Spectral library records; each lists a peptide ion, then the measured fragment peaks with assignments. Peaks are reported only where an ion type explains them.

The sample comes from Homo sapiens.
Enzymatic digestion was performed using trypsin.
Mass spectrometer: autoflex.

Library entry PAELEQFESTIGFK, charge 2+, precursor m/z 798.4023
	298.141 = 100% <b3>
	351.202 = 41% <y3>
	540.259 = 27% <b5>
	652.370 = 69% <y6>
	668.330 = 19% <b6>
	781.407 = 75% <y7>
	789.390 = 22% <parent-H2O^2>
	815.384 = 28% <b7>
	928.467 = 47% <y8>
	1031.464 = 27% <b9>
	1056.532 = 92% <y9>
	1185.570 = 42% <y10>
	1186.575 = 54% <y10 iso1>
Estimated probability: 99%